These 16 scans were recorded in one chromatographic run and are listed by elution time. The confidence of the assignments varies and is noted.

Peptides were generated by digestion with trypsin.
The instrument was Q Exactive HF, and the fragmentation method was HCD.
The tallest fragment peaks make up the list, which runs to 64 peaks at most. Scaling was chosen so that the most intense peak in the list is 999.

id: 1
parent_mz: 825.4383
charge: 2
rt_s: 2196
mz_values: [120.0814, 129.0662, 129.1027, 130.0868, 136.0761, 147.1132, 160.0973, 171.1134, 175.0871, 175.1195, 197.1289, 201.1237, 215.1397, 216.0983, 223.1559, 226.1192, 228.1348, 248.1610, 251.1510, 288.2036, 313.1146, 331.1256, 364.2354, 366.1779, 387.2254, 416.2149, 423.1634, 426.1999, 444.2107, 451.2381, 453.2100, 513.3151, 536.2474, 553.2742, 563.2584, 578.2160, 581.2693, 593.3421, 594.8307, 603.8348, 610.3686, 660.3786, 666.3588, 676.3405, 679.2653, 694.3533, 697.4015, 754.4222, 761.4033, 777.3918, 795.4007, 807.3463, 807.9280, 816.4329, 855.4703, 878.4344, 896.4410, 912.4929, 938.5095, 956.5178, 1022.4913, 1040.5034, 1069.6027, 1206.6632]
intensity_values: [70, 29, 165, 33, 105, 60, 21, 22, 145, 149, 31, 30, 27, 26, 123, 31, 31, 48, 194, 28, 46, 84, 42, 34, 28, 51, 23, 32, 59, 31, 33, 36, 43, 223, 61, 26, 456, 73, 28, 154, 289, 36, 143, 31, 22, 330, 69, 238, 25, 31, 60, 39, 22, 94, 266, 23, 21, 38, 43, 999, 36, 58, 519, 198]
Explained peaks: no ion series assigned
Candidate sequences: unassigned

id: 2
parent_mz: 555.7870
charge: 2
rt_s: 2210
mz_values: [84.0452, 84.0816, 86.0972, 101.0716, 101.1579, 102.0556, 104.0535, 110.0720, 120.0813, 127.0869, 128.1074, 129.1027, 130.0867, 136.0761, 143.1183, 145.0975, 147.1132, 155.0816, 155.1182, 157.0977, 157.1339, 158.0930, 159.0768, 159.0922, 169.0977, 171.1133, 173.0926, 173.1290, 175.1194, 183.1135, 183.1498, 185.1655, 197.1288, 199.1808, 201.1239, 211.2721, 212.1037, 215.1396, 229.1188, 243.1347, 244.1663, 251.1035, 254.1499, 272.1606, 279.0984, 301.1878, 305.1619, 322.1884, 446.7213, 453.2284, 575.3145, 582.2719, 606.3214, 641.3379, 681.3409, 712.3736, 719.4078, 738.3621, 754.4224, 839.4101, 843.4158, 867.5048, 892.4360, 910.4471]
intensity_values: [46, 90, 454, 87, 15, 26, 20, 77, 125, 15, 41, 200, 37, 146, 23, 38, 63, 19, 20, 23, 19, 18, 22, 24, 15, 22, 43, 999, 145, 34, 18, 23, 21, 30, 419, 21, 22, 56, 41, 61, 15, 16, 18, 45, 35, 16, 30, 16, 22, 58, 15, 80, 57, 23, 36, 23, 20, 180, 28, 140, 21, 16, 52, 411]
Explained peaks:
y1 +R: 175.12
y2 +F: 322.19
y3 +M: 453.23
y4 +E: 582.27
y5 +V: 681.34
y6 +G: 738.36
y7 +T: 839.41
y8 +A: 910.45
b2 +TV: 201.12
b3 +A: 272.16
y1-NH3: 158.09
y2-NH3: 305.16
y8-H2O: 892.44
y8-H2O 2+: 446.72
b2-H2O: 183.11
b3-H2O: 254.15
a2: 173.13
a3: 244.17
int GV-CO: 129.10
int VA-CO: 143.12
int AT-CO: 145.10
int AT-H2O: 155.08
int GV: 157.10
int TG: 159.08
int VA: 171.11
int AT: 173.09
int VE: 229.12
immonium E-H2O: 84.05
immonium E: 102.06
immonium M: 104.05
immonium F: 120.08
Candidate sequences: {"TVATGVEMFR": "likely"}

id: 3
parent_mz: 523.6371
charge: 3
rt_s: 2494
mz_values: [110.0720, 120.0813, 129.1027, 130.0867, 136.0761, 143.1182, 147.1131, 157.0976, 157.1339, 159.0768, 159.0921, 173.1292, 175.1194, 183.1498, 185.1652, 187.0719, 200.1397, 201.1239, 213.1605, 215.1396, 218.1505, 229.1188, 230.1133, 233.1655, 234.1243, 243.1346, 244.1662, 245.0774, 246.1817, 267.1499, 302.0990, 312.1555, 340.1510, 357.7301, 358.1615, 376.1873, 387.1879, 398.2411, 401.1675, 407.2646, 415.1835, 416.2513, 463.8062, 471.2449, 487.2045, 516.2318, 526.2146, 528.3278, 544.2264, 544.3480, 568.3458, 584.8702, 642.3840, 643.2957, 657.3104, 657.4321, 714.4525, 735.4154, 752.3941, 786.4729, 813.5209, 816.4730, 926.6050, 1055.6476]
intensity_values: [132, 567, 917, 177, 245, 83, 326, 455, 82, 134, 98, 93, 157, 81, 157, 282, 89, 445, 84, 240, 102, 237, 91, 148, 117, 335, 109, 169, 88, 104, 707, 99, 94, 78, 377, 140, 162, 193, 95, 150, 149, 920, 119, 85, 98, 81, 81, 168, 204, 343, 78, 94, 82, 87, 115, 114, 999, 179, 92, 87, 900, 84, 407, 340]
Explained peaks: no ion series assigned
Candidate sequences: none found

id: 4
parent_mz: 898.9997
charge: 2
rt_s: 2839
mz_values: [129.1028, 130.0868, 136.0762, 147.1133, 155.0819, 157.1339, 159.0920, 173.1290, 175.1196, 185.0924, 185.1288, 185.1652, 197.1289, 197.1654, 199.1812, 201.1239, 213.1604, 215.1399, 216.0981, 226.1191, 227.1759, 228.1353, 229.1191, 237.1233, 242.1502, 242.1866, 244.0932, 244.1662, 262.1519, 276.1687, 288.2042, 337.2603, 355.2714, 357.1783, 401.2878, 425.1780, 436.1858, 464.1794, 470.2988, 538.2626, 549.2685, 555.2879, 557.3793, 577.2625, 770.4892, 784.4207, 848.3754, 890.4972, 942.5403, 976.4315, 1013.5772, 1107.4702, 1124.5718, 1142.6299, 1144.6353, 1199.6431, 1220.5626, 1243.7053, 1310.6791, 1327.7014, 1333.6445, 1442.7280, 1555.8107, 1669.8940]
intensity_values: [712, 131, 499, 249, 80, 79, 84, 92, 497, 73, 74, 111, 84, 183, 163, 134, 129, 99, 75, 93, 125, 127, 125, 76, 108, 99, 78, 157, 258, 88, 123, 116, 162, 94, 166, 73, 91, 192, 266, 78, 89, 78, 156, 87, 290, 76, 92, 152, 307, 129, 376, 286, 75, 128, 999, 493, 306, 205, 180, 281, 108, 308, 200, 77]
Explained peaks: no ion series assigned
Candidate sequences: no reliable match

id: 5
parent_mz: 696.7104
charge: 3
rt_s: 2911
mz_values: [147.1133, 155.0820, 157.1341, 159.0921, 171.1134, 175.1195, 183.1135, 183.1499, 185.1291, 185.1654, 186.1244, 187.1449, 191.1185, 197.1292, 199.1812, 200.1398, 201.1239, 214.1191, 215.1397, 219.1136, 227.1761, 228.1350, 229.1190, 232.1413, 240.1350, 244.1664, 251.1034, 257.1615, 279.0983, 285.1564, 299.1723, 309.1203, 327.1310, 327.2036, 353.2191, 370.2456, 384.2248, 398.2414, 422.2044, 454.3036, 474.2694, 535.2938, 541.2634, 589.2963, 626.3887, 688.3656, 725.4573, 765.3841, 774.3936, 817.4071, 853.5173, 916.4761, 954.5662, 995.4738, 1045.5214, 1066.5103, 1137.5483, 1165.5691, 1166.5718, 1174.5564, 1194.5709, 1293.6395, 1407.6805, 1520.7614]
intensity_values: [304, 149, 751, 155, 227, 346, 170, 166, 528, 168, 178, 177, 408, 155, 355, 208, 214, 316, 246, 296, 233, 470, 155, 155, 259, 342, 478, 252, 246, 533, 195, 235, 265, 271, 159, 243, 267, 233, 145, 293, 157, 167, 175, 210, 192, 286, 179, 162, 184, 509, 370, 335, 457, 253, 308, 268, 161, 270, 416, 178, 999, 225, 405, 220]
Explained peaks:
y1 +K: 147.11
y4 +MKE: 535.29
y6 +TE: 765.38
y8 +TE: 995.47
y9 +A: 1066.51
y10 +A: 1137.55
y11 +G: 1194.57
y12 +V: 1293.64
y13 +N: 1407.68
y14 +I: 1520.76
b4: 327.20
b5 +A: 398.24
a2: 185.17
a5: 370.25
int VGG: 214.12
int VGA: 228.14
int VGGA: 285.16
int GAAV: 299.17
int INVG: 384.22
Candidate sequences: {"LVGGAAVINVGAATETEMKEK": "likely"}

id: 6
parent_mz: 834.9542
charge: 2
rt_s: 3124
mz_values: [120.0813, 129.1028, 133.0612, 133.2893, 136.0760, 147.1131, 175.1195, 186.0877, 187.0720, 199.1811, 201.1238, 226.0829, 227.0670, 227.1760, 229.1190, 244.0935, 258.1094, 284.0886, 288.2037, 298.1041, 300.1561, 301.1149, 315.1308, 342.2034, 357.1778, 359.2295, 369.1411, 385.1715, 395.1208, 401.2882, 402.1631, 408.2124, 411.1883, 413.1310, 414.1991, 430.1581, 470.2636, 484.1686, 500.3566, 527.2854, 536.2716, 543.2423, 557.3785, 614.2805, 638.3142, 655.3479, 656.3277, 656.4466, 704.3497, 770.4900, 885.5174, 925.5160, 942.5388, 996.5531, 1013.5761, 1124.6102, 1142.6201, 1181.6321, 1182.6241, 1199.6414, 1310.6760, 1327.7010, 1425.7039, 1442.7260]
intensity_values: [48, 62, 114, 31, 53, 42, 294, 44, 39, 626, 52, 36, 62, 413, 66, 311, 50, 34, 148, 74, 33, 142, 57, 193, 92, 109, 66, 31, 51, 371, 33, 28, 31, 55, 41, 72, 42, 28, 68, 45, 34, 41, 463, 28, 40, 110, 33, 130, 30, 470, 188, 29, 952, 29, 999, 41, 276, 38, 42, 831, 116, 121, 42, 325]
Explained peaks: no ion series assigned
Candidate sequences: unidentified

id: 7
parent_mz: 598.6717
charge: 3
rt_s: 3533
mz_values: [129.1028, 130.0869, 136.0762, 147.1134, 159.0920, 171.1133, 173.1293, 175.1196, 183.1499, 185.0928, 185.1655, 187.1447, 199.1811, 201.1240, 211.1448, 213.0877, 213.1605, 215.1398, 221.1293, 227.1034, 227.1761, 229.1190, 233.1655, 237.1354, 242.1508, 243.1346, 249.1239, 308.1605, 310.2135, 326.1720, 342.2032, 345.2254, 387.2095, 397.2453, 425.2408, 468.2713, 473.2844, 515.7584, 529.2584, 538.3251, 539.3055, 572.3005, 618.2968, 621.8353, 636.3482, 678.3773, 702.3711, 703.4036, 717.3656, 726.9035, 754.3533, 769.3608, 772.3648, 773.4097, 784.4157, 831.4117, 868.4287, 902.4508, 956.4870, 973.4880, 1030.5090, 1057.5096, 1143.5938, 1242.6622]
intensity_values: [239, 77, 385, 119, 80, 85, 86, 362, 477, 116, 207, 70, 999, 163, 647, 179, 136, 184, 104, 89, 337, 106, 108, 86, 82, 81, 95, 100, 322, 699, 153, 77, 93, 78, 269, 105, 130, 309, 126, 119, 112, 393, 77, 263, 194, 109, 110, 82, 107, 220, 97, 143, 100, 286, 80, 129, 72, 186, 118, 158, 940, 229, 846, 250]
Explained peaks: no ion series assigned
Candidate sequences: unknown

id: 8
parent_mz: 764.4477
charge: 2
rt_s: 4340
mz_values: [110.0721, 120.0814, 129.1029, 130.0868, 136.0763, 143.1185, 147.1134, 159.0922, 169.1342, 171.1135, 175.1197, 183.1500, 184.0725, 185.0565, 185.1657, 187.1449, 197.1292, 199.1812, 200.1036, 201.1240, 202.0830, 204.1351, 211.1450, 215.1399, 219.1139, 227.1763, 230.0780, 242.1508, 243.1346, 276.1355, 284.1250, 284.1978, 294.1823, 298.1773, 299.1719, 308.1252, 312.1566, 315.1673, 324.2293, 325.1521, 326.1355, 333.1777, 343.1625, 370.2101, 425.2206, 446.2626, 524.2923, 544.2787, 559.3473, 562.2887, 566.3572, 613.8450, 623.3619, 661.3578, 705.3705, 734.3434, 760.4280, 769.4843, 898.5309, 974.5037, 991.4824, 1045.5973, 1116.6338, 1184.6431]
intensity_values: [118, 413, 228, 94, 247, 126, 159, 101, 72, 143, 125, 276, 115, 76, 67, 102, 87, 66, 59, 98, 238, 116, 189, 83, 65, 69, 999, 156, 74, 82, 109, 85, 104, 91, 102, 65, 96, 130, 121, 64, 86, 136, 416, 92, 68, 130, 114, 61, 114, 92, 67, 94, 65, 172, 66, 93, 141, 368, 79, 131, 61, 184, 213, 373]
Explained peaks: no ion series assigned
Candidate sequences: unassigned

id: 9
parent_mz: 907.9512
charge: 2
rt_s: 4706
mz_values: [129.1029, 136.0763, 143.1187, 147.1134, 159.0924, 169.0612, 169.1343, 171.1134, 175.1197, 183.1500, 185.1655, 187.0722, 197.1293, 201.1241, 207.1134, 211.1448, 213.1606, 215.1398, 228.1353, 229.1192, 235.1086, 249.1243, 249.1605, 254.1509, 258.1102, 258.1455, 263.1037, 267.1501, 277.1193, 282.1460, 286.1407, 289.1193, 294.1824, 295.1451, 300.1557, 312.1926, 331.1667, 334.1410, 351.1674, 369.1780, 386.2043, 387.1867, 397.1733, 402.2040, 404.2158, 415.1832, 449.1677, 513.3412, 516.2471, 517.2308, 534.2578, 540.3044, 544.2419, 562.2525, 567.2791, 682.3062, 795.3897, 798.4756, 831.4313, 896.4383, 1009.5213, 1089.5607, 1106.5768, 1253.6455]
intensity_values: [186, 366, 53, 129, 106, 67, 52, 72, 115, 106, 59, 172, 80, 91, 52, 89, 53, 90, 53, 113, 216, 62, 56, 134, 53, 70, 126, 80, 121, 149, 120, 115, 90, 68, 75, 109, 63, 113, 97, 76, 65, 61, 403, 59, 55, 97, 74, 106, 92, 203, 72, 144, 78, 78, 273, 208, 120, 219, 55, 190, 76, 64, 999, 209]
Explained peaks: no ion series assigned
Candidate sequences: unidentified

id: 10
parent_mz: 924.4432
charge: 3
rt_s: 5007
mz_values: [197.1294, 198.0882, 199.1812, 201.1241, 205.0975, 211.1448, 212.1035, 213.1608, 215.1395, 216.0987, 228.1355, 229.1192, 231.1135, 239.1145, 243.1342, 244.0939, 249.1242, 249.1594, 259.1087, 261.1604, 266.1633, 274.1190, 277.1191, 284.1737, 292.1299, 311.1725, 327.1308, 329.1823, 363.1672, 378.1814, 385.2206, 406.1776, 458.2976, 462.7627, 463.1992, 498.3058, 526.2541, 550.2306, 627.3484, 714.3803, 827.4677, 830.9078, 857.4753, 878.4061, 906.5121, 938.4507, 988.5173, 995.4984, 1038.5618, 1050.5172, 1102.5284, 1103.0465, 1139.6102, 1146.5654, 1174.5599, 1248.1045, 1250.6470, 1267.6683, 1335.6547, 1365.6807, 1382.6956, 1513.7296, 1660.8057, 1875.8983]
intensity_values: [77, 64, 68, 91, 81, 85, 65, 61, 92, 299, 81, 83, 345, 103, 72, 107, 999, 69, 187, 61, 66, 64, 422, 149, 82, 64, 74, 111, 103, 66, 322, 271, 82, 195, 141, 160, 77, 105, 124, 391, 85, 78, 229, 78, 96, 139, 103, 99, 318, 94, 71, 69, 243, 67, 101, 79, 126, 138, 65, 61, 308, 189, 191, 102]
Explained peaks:
y2 +HK: 284.17
y3 +T: 385.22
y5 +E[+14.0157]V: 627.35
y6 +S: 714.38
y7 +L: 827.47
y8 2+ +P: 462.76
y9 +N: 1038.56
y10 +T: 1139.61
y11 +Q: 1267.67
y12 +D: 1382.70
y13 +M: 1513.73
y14 +F: 1660.81
y14 2+: 830.91
y16 +SQ: 1875.90
y16 2+: 938.45
y21 2+: 1174.56
y22 2+ +F: 1248.10
b2 +EF: 277.12
y2-H2O: 266.16
y8-H2O: 906.51
y11-NH3: 1250.65
y12-NH3: 1365.68
y18-NH3 2+: 1050.52
b2-H2O: 259.11
b3-H2O: 406.18
b4-H2O: 463.20
b5-H2O: 550.23
b8-H2O: 878.41
a2: 249.12
int SQ-H2O: 198.09
int LS: 201.12
int FG: 205.10
int PL: 211.14
int NP: 212.10
int E[+14.0157]V-CO: 215.14
int SQ: 216.10
int TH: 239.11
int E[+14.0157]V: 243.13
int DQ: 244.09
int FGS-H2O: 274.12
int FGS: 292.13
int SQL-H2O: 311.17
int SQL: 329.18
int SQF: 363.17
Candidate sequences: {"EFFGSSQLSQFMDQTNPLSE[+14.0157]VTHK": "possible"}

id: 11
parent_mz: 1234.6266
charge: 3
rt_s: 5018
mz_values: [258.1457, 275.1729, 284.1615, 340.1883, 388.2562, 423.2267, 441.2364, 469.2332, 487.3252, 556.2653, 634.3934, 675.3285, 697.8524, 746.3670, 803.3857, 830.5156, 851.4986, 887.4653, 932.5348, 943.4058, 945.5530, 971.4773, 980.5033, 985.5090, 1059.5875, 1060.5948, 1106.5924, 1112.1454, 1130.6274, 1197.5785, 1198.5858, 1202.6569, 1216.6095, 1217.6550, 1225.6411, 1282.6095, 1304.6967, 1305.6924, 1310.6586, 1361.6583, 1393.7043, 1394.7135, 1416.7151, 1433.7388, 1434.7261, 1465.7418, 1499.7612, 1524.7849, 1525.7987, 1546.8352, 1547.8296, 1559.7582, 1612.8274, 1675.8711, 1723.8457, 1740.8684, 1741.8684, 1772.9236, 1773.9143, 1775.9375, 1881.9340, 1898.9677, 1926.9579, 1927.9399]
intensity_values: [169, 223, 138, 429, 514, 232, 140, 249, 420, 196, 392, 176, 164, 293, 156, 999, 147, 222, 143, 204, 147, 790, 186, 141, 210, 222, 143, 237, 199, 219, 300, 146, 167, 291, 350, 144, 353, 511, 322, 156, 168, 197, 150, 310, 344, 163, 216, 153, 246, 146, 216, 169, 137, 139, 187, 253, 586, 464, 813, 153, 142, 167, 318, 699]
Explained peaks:
y11: 1305.69
y12 +E: 1434.73
y13 2+ +G: 746.37
y12-H2O: 1416.72
y28-H2O 2+: 1465.74
b15-NH3: 1675.87
Candidate sequences: {"YFMTIPEASQLVLQAGTMGNGGEIFILDM[+15.9949]GEPVR at M+1": "unlikely", "HGPPASAQVEIFVLNDDELNSHIKINQTRGGTSR at M+1": "unlikely", "YFMTIPEASQLVLQAGTMGN[+0.9840]GGEIFILDM[+15.9949]GEPVR": "unlikely", "YFMTIPEASQ[+0.9840]LVLQAGTMGNGGEIFILDM[+15.9949]GEPVR": "unlikely"}

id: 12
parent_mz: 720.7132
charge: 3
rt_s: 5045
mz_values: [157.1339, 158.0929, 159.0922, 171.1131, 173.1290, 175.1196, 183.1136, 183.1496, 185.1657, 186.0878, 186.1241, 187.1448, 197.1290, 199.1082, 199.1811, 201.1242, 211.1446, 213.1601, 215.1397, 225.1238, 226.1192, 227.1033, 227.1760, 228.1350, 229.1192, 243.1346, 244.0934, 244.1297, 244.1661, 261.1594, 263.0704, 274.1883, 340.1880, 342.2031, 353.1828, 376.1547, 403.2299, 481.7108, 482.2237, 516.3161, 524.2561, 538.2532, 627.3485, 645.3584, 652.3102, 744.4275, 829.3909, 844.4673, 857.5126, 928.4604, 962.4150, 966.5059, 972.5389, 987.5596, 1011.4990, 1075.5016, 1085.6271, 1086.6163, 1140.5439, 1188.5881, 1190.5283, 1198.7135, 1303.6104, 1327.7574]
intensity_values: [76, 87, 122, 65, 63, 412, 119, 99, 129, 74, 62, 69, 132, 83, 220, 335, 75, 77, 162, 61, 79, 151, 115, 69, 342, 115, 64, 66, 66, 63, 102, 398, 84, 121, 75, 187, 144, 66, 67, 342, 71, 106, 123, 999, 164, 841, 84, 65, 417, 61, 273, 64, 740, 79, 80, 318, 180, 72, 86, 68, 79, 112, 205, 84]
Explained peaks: no ion series assigned
Candidate sequences: unassigned

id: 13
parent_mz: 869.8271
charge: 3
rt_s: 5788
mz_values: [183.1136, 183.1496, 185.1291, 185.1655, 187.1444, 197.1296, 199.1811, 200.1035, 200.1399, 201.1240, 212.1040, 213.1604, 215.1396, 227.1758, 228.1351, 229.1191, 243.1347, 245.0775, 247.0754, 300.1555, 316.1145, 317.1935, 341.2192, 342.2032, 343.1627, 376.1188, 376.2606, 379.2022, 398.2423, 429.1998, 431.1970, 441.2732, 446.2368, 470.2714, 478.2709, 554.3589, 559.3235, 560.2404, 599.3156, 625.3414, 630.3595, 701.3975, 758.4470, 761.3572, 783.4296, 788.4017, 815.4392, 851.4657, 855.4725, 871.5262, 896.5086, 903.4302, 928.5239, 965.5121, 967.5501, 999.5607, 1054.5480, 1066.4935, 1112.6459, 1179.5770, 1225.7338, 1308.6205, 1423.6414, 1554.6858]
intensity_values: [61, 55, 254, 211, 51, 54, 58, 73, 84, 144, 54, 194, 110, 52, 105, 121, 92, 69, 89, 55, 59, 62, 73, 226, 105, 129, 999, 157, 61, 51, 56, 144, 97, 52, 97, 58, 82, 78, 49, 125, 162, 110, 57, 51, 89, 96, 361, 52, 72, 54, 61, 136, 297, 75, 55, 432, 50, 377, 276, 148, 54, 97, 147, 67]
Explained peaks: no ion series assigned
Candidate sequences: no peptide assigned

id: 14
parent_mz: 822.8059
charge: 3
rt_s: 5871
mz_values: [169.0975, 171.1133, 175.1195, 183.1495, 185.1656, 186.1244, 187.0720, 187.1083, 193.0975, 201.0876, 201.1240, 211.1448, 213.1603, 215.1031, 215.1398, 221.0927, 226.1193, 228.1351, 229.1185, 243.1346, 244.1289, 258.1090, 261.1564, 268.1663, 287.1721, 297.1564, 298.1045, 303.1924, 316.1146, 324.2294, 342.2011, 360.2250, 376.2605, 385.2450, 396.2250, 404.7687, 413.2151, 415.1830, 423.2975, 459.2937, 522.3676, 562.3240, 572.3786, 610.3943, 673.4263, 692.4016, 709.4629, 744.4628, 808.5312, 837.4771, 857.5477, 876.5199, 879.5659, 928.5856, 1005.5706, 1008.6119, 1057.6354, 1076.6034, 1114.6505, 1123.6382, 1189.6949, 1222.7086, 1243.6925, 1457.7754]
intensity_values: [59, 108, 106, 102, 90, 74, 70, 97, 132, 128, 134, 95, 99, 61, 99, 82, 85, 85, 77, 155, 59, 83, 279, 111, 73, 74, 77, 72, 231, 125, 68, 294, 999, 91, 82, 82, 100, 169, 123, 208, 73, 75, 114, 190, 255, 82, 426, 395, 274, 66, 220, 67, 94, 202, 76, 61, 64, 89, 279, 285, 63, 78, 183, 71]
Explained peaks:
y2 +NK: 261.16
y3 +V: 360.23
y4 +V: 459.29
y5 +L: 572.38
y6 +T: 673.43
y7 +A: 744.46
y8 +L: 857.55
y9 +A: 928.59
y10 +E: 1057.64
y11 +G: 1114.65
y12 +E: 1243.69
y14 +DV: 1457.78
b7: 709.46
b8 +V: 808.53
b8 2+: 404.77
b9 +A: 879.57
b10 +E: 1008.61
b11 +D: 1123.64
b11 2+: 562.32
b12 +V: 1222.71
y2-NH3: 244.13
int VA: 171.11
int PL-CO: 183.15
int IV-CO: 185.17
int GK: 186.12
int EG: 187.07
int DV-CO: 187.11
int AE: 201.09
int VE-CO: 201.12
int PL: 211.14
int IV: 213.16
int DV: 215.10
int TL: 215.14
int VE: 229.12
int GEA: 258.11
int AED-H2O: 298.10
int AED: 316.11
int PLL: 324.23
int ATLV: 385.25
int VAED: 415.18
Candidate sequences: {"SGKPLLIVAEDVEGEALATLVVNK at M+1": "likely", "SGKPLLIVAEDIDGEALATLVVNK at M+1": "unlikely"}
More than one peptide fits the precursor and some of the fragments.

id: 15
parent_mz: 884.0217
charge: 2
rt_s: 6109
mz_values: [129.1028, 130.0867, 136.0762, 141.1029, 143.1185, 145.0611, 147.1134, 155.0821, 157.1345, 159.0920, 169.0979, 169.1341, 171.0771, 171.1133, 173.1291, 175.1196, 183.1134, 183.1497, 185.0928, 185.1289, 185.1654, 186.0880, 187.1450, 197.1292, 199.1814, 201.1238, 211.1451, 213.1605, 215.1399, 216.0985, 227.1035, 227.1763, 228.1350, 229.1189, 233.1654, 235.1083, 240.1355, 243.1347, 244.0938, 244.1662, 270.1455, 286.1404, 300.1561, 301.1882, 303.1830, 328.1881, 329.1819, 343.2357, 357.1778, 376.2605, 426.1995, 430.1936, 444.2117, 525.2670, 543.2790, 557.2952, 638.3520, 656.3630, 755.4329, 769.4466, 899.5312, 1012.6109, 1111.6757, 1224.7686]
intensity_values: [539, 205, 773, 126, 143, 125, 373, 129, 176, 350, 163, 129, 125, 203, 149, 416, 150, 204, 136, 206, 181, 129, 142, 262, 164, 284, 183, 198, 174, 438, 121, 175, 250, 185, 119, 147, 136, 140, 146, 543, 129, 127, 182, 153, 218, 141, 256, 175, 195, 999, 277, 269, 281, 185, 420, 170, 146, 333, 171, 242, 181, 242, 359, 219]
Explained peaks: no ion series assigned
Candidate sequences: no reliable match

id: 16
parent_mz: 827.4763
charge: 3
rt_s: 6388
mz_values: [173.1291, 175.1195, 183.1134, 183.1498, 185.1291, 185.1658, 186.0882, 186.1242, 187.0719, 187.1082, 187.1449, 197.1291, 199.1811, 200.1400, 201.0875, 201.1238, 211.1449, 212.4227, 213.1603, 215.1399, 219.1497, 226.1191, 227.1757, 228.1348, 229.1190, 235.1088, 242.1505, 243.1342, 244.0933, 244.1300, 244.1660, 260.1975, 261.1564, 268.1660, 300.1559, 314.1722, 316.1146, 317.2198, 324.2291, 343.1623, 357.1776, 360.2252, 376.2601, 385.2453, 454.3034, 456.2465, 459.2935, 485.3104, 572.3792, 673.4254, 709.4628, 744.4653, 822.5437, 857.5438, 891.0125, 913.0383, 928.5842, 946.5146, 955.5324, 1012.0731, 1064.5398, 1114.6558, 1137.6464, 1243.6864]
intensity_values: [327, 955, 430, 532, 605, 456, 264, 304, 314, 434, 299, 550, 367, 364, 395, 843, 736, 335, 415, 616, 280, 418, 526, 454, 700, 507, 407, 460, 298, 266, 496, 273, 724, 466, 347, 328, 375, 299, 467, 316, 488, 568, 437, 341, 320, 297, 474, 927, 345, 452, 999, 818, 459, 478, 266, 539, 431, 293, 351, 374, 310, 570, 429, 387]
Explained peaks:
y2 +NK: 261.16
y3 +V: 360.23
y4 +V: 459.29
y5 +L: 572.38
y6 +T: 673.43
y7 +A: 744.47
y8 +L: 857.54
y9 +A: 928.58
y11 +GE: 1114.66
y12 +E: 1243.69
b5 2+: 242.15
b7 +LI: 709.46
b11: 1137.65
y2-NH3: 244.13
int VAE: 300.16
int EAL: 314.17
int EGE: 316.11
int PLL: 324.23
int ATLV: 385.25
Candidate sequences: {"SGKPLLIVAEEVEGEALATLVVNK at M+1": "confident"}
Backbone bonds with an ion: 13 of 23
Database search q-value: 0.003